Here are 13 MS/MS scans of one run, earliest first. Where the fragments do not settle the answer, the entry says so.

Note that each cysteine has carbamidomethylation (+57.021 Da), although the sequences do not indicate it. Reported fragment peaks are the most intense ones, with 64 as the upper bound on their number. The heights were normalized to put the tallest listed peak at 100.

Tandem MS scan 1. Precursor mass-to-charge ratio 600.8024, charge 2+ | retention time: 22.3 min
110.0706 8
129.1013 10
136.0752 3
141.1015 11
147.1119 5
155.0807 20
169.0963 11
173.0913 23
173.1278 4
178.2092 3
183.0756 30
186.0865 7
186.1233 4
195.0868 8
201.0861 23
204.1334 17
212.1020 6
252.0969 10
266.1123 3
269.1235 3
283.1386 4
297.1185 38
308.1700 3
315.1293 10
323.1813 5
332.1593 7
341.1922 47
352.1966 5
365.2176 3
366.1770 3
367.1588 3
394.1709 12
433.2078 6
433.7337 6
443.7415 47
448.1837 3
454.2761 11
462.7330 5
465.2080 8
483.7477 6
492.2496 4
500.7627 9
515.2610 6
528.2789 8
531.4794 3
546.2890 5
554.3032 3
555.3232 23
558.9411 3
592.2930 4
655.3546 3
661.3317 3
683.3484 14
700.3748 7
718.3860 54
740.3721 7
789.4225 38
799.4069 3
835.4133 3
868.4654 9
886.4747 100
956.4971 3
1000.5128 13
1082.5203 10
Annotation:
y1 147.1119
y2 204.1334
y3 341.1922
y4 454.2761
y5 555.3232
y6 718.3860
y7 789.4225
y8 886.4747
y8++ 443.7415
y9 1000.5128
y9++ 500.7627
b2 201.0861
b3 315.1293
y1-H2O 129.1013
y2-H2O 186.1233
y3-H2O 323.1813
y6-H2O 700.3748
y8-H2O 868.4654
y9-NH3++ 492.2496
b2-H2O 183.0756
b3-H2O 297.1185
b4-H2O 394.1709
b5-H2O 465.2080
a2 173.0913
p-NH3++ 592.2930
internal PA-CO 141.1015
internal PA 169.0963
internal AN 186.0865
internal HG 195.0868
internal NP 212.1020
internal ANP 283.1386
internal IHG 308.1700
internal PAY 332.1593
internal TIH 352.1966
internal PAYT 433.2078
internal YTIH 515.2610
internal PAYTI 546.2890
internal PAYTIH 683.3484
H immonium 110.0706
Y immonium 136.0752
Ranked matches: {"EANPAYTIHGK": 0.99}
Formula: C53H81N15O17; Calculated mass: 1199.5935 Da; Mass error: -2.7 ppm; Share of listed intensity explained: 85%; From protein: Oxidoreductase domain protein (Fjoh_1166, A5FKS2); Stretches of unproven order: E1-A2

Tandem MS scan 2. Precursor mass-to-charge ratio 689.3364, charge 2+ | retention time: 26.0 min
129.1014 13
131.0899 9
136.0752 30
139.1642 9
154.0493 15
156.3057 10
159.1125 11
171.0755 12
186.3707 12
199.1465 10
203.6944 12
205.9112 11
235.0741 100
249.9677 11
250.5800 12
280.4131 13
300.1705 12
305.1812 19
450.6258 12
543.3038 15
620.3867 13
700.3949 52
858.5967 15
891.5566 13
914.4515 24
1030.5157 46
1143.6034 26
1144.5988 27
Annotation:
y3 305.1812
y7 700.3949
y10 1030.5157
y11 1143.6034
b2 235.0741
y1-H2O 129.1014
b2-CH4SO 171.0755
y11 iso1 1144.5988
Ranked matches: {"SM[Oxidation]ISNEPANLSAK": 0.90}
Formula: C56H96N16O22S; Calculated mass: 1376.6606 Da; Mass error: -1.7 ppm; Share of listed intensity explained: 52%; From protein: Transcriptional regulator, Crp/Fnr family (Fjoh_2535, A5FGV8); Stretches of unproven order: S1-M2, S4-E6, P7-L10, S11-K13

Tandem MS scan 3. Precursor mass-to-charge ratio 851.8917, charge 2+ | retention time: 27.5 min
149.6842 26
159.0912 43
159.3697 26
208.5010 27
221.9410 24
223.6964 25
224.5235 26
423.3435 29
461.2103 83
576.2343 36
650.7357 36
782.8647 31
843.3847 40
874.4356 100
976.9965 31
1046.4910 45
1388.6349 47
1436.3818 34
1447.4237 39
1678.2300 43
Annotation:
y4 461.2103
y5 576.2343
y8 874.4356
y10 1046.4910
y13 1388.6349
p-NH3++ 843.3847
W immonium 159.0912
Ranked matches: {"WQDLNGDGKIDGNDR": 0.90}
Formula: C70H107N23O27; Calculated mass: 1701.7707 Da; Mass error: -1.1 ppm; Share of listed intensity explained: 50%; From protein: SusC-like TonB-dependent receptor (Fjoh_1560, A5FJN2); Stretches of unproven order: W1-Q2, D3-N5, G6-D7, G8-I10, G12-R15

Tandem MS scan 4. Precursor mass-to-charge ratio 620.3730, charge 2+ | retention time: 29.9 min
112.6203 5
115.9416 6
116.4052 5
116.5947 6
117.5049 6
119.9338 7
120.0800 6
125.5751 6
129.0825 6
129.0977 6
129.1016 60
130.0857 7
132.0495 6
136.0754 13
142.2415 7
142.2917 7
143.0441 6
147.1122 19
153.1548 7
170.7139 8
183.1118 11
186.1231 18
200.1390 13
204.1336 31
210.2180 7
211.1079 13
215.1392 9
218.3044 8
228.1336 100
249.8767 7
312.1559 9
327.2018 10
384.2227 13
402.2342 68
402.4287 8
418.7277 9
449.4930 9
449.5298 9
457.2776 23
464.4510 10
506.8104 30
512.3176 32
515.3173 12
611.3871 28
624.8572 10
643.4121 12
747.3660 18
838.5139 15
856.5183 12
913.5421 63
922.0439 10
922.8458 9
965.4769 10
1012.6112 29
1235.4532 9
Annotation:
y1 147.1122
y2 204.1336
y4 402.2342
y5 515.3173
y6 643.4121
y9 856.5183
y10 913.5421
y10++ 457.2776
y11 1012.6112
y11++ 506.8104
b2 228.1336
b3 327.2018
b4 384.2227
b9 838.5139
y1-H2O 129.1016
y1-NH3 130.0857
y2-H2O 186.1231
b2-NH3 211.1079
a2 200.1390
Ranked matches: {"LNVGGGVKIPTGK": 0.99}
Formula: C55H98N16O16; Calculated mass: 1238.7347 Da; Mass error: -2.6 ppm; Share of listed intensity explained: 62%; From protein: Transporter (Fjoh_5008, A5F9W0); Stretches of unproven order: L1-N2, G5-V7, P10-T11

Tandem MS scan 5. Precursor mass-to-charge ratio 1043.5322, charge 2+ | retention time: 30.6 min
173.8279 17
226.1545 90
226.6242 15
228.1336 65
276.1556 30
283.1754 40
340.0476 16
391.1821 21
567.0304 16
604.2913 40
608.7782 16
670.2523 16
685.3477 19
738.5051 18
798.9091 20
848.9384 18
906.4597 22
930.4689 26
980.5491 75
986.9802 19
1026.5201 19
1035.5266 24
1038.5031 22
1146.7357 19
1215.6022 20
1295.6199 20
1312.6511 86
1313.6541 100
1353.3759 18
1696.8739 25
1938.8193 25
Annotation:
y2 276.1556
y3 391.1821
y5 604.2913
y10 1215.6022
y11 1312.6511
y17++ 986.9802
b2 228.1336
b12++ 685.3477
b14++ 798.9091
y11-NH3 1295.6199
internal GPK 283.1754
y11 iso1 1313.6541
Ranked matches: {"INYTGPKPPYTHLNVDEK": 0.99}
Formula: C95H144N24O29; Calculated mass: 2085.0531 Da; Mass error: -1.6 ppm; Share of listed intensity explained: 49%; From protein: Nickel-dependent hydrogenase, large subunit (Fjoh_3907, A5FD05); Stretches of unproven order: Y3-K7, P9-H12, E17-K18

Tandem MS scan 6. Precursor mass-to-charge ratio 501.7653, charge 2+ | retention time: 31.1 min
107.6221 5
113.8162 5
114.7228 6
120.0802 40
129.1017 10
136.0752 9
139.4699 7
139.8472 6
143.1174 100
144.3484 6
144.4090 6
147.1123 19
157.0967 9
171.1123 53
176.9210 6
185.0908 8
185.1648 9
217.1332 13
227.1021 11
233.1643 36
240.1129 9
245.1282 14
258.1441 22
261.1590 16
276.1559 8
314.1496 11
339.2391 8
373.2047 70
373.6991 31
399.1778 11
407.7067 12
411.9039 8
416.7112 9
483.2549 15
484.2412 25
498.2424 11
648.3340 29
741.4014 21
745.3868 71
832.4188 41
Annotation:
y1 147.1123
y2 276.1559
y3 373.2047
y5 648.3340
y6 745.3868
y7 832.4188
y7++ 416.7112
b2 171.1123
b3 258.1441
y1-H2O 129.1017
y4-H2O 483.2549
y4-NH3 484.2412
y7-H2O++ 407.7067
a2 143.1174
internal SP-CO 157.0967
internal SP 185.0908
internal PF-CO 217.1332
internal PE 227.1021
internal PF 245.1282
F immonium 120.0802
Ranked matches: {"GLSPFQPEK": 0.99}
Formula: C46H71N11O14; Calculated mass: 1001.5182 Da; Mass error: -2.1 ppm; Share of listed intensity explained: 72%; From protein: Uncharacterized protein (Fjoh_3640, A5FDS1); Stretches of unproven order: G1-L2, F5-Q6

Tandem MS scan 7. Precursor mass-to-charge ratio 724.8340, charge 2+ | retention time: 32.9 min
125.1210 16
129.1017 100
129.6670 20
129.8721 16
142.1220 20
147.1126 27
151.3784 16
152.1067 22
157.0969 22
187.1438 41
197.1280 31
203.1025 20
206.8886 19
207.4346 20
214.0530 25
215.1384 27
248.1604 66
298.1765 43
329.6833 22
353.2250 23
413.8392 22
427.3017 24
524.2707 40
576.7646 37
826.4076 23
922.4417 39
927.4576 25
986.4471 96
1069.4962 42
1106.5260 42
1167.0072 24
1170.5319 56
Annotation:
y1 147.1126
y2 248.1604
y4 524.2707
y8 986.4471
b2 215.1384
y1-H2O 129.1017
y10-CH4SO 1170.5319
b2-H2O 197.1280
b3-H2O 298.1765
a2 187.1438
Ranked matches: {"LTTM[Oxidation]SDLM[Oxidation]FETK": 0.90}
Formula: C61H101N13O23S2; Calculated mass: 1447.6575 Da; Mass error: -2.8 ppm; Share of listed intensity explained: 49%; From protein: Glutamate dehydrogenase (Fjoh_0709, A5FM17); Stretches of unproven order: L1-T2, T3-M4, S5-M8, F9-E10

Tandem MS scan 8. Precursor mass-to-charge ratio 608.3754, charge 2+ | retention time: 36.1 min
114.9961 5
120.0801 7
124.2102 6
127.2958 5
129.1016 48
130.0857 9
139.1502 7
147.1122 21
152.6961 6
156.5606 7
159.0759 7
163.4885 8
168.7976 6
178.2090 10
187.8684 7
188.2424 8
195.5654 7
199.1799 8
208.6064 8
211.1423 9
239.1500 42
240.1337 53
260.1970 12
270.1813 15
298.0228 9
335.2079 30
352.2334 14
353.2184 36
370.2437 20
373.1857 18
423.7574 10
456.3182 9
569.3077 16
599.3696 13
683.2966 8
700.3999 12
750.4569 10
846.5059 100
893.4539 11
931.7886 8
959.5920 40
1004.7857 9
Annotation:
y1 147.1122
y2 260.1970
y7 846.5059
y7++ 423.7574
y8 959.5920
b3 370.2437
y1-H2O 129.1016
y1-NH3 130.0857
y4-H2O 456.3182
b2-H2O 239.1500
b2-NH3 240.1337
b3-H2O 352.2334
b3-NH3 353.2184
p-H2O++ 599.3696
internal LP 211.1423
internal PFQ 373.1857
internal PFQTLL 700.3999
F immonium 120.0801
Ranked matches: {"QKLPFQTLLK": 0.90}
Formula: C58H98N14O14; Calculated mass: 1214.7387 Da; Mass error: -2.0 ppm; Share of listed intensity explained: 68%; From protein: Translocation and assembly module TamB C-terminal domain-containing protein (Fjoh_1899, A5FIP0); Stretches of unproven order: Q1-K2, P4-L8

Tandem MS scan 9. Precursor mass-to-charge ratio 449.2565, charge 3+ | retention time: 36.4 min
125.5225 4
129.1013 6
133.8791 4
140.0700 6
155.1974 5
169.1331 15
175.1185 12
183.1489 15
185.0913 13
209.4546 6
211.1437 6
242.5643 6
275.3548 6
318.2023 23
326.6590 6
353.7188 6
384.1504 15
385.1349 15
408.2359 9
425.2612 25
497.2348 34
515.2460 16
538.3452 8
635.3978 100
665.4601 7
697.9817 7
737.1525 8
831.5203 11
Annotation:
y1 175.1185
y3 425.2612
y4 538.3452
y5 635.3978
y5++ 318.2023
y7 831.5203
b5 515.2460
y3-NH3 408.2359
b4-H2O 384.1504
b4-NH3 385.1349
b5-H2O 497.2348
internal LP-CO 183.1489
internal LP 211.1437
Ranked matches: {"QTGDLPVPIHLR": 0.90}
Formula: C60H100N18O17; Calculated mass: 1344.7514 Da; Mass error: -2.8 ppm; Share of listed intensity explained: 73%; From protein: Replication-associated recombination protein A (Fjoh_0410, A5FMX8); Stretches of unproven order: Q1-L5, P6-V7, H10-L11

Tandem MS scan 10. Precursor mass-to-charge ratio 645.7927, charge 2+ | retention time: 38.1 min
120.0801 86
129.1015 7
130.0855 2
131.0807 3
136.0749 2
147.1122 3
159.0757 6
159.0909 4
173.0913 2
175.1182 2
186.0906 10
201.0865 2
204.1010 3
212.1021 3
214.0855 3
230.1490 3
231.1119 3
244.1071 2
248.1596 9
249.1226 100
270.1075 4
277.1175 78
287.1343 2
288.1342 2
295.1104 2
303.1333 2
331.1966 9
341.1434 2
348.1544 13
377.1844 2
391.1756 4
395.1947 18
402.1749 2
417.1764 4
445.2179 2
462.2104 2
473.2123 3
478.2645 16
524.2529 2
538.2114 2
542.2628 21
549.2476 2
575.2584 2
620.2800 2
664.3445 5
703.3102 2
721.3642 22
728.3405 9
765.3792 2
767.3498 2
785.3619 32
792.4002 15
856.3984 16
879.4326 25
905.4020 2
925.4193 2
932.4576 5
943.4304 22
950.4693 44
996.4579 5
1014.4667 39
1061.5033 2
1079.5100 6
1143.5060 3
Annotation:
y1 147.1122
y2 248.1596
y3 395.1947
y4 542.2628
y5 728.3405
y6 785.3619
y7 856.3984
y8 943.4304
y9 1014.4667
y10 1143.5060
b2 277.1175
b3 348.1544
y1-H2O 129.1015
y1-NH3 130.0855
y2-H2O 230.1490
y3-CH4SO 331.1966
y3-H2O 377.1844
y4-CH4SO 478.2645
y4-H2O 524.2529
y5-CH4SO 664.3445
y6-CH4SO 721.3642
y6-H2O 767.3498
y7-CH4SO 792.4002
y8-CH4SO 879.4326
y8-H2O 925.4193
y9-CH4SO 950.4693
y9-H2O 996.4579
y10-CH4SO 1079.5100
b4-H2O 417.1764
a2 249.1226
internal AS-CO 131.0807
internal AS 159.0757
internal EA-CO 173.0913
internal EA 201.0865
internal GW 244.1071
internal ASAG 287.1343
internal FM[Oxidation] 295.1104
internal GWF 391.1756
internal SAGW 402.1749
internal AGWF 462.2104
internal GWFM[Oxidation] 538.2114
F immonium 120.0801
W immonium 159.0909
Ranked matches: {"FEASAGWFM[Oxidation]TK": 0.99}
Formula: C60H83N13O17S; Calculated mass: 1289.5751 Da; Mass error: -3.3 ppm; Share of listed intensity explained: 92%; From protein: Porin (Fjoh_1779, A5FJ03); Stretches of unproven order: none

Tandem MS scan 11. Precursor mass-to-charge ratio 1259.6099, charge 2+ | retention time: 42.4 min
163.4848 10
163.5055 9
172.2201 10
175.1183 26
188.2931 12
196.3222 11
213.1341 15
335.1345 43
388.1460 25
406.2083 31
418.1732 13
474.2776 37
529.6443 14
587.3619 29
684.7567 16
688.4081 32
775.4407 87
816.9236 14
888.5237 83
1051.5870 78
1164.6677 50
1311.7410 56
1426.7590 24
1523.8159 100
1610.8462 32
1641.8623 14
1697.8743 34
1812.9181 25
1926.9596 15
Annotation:
y1 175.1183
y4 474.2776
y5 587.3619
y6 688.4081
y7 775.4407
y8 888.5237
y9 1051.5870
y10 1164.6677
y11 1311.7410
y12 1426.7590
y13 1523.8159
y14 1610.8462
y15 1697.8743
y16 1812.9181
y17 1926.9596
b4 335.1345
internal TGND 388.1460
Ranked matches: {"GGYGVTGNDSSPDFLYLSTIGNKR": 0.99}
Formula: C110H168N30O38; Calculated mass: 2517.2136 Da; Mass error: -3.3 ppm; Share of listed intensity explained: 82%; From protein: SusC-like TonB-dependent receptor (Fjoh_1560, A5FJN2); Stretches of unproven order: G1-G4, V5-G7, G21-K23

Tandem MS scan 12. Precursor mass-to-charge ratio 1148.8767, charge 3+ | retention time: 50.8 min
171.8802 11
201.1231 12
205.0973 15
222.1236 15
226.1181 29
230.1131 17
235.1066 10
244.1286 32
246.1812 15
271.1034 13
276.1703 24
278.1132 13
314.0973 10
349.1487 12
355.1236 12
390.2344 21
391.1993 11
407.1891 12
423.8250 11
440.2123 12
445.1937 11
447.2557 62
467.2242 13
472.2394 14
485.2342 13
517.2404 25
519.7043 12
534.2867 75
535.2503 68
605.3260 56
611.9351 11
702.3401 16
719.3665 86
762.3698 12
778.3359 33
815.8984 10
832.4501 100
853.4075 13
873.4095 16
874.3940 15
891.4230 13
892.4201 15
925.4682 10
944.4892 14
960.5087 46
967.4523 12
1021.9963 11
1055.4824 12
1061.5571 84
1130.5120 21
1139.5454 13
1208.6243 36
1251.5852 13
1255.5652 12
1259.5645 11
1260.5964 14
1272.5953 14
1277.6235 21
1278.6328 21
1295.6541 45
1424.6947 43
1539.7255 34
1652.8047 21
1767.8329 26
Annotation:
y2 246.1812
y4 390.2344
y5 447.2557
y6 534.2867
y7 605.3260
y8 719.3665
y9 832.4501
y10 960.5087
y11 1061.5571
y12 1208.6243
y13 1295.6541
y14 1424.6947
y15 1539.7255
y16 1652.8047
y17 1767.8329
y19++ 1021.9963
b3 407.1891
b4 535.2503
b6 778.3359
b7 891.4230
b10 1255.5652
y8-NH3 702.3401
y10-NH3++ 472.2394
y13-NH3 1278.6328
b4-H2O 517.2404
b7-H2O 873.4095
b7-NH3 874.3940
internal TQ 230.1131
internal SF 235.1066
internal DK 244.1286
internal FK 276.1703
internal YN 278.1132
internal NSF 349.1487
internal IYN 391.1993
internal LDES 445.1937
internal QQDI 485.2342
Ranked matches: {"YDKQQDIYNSFFKDLDESFTQLNASGGSVK": 0.99}
Formula: C153H226N38O53; Calculated mass: 3443.6157 Da; Mass error: -2.2 ppm; Share of listed intensity explained: 75%; From protein: RagB/SusD domain protein (Fjoh_4561, A5FB55); Stretches of unproven order: Y1-K3, Q5-D6, Y8-S10, F12-K13, G27-S28, V29-K30

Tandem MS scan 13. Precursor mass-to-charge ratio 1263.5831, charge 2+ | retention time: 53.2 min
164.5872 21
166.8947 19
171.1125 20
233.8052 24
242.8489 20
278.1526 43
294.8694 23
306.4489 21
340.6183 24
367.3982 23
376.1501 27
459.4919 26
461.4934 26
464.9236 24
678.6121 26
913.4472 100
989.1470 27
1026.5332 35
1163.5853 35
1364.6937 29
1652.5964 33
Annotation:
y2 278.1526
y7 913.4472
y8 1026.5332
y9 1163.5853
b2 171.1125
internal PYD 376.1501
Ranked matches: {"AVESTDGMTADWVHLPYDFLMK": 0.60, "another sequence or form": 0.40}

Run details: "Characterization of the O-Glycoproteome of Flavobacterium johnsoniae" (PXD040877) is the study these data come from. The sample analysed here came from Flavobacterium johnsoniae UW101. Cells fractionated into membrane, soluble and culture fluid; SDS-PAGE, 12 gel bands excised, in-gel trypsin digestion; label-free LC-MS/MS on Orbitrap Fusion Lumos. The sample: strain: UW101; extract: SDS-PAGE gel bands, trypsin digest. The digest was prepared with trypsin. The instrument was Orbitrap Fusion Lumos.